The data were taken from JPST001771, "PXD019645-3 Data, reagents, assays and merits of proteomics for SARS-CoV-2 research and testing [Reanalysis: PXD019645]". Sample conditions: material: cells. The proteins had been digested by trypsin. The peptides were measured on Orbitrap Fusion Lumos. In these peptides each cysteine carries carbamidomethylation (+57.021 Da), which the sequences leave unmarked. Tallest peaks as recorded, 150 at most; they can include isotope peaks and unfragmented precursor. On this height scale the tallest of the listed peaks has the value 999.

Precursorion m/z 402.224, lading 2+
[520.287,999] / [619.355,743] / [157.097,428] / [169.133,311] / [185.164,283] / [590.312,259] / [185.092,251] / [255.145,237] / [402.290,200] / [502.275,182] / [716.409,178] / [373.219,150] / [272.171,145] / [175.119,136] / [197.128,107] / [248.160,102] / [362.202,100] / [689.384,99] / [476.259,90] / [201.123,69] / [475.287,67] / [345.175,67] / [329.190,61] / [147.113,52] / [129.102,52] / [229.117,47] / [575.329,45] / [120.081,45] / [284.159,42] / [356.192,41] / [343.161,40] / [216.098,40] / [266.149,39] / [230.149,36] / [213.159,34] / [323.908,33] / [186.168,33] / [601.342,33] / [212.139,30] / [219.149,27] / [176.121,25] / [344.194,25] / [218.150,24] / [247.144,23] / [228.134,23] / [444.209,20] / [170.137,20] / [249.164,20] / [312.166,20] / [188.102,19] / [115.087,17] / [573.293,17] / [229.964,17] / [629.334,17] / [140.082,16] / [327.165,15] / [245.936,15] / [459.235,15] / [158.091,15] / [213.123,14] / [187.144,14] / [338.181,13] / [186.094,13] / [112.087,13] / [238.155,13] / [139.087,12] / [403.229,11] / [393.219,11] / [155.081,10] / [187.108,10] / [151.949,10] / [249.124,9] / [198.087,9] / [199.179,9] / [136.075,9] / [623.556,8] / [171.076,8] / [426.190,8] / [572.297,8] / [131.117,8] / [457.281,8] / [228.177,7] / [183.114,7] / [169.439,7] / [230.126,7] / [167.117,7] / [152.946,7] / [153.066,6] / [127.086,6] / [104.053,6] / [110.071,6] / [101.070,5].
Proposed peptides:
1. SPVFTPR (very high, 99%)
PTMs: none
Explained intensity: 65%
Bonds covered: 6 of 6
Fragment ions:
mz,ion
175.119,y1
272.171,y2
373.219,y3
520.287,y4
619.355,y5
716.409,y6
185.092,b2
284.159,b3
629.334,b6
158.091,y1-NH3
255.145,y2-NH3
356.192,y3-NH3
502.275,y4-H2O
601.342,y5-H2O
266.149,b3-H2O
157.097,a2
393.219,precursor-H2O^2
169.133,int. PV-CO
197.128,int. PV
219.149,int. VF-CO
247.144,int. VF
249.124,int. FT
344.194,int. PVF
112.087,immonium R-NH3
120.081,immonium F
170.137,int. PV-CO isotope
176.121,y1 isotope
186.094,b2 isotope